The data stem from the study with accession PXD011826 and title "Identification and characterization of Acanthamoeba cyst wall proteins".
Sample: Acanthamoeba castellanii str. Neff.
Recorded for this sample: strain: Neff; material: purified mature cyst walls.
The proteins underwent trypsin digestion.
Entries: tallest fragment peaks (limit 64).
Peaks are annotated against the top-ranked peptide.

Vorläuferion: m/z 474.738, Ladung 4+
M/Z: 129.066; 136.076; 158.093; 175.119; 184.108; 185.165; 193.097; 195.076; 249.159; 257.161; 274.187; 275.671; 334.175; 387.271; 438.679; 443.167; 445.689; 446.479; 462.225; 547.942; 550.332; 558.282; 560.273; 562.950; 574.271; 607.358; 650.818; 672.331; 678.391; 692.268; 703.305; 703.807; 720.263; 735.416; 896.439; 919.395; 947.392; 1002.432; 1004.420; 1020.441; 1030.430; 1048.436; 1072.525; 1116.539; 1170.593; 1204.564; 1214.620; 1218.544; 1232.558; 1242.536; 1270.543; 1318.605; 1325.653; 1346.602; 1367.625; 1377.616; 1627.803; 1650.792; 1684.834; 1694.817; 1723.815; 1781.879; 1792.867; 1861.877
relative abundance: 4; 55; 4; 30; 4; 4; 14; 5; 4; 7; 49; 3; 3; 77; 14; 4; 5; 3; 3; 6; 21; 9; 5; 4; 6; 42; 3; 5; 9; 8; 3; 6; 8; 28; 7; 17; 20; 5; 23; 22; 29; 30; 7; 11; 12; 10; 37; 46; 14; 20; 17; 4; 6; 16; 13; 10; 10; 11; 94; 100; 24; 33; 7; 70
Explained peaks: y1 (175.12), y2 (274.19), y3 (387.27), y4 (550.33), y4++ (275.67), y5 (607.36), y6 (678.39), y7 (735.42), y13++ (672.33), y16 (1627.80), y17 (1684.83), y18 (1781.88), b7 (720.26), b10 (947.39), b11 (1048.44), b13 (1218.54), b15 (1346.60), y1-NH3 (158.09), y2-NH3 (257.16), y13-H2O (1325.65), b2-NH3 (195.08), b11-H2O (1030.43), a2 (184.11), a7 (692.27), a10 (919.40), a11 (1020.44), a15 (1318.61), internal-GA (129.07), internal-GYI (334.18), immonium Y (136.08)
Assignment: NPGGNIEVGATLGAGYIVR + a calcium ion in place of two protons (+37.947 Da) (site open) (good)
From protein: Carbohydrate binding domain cbm49 protein (ACA1_245650, L8GK98) | Neutral mass: 1894.923 Da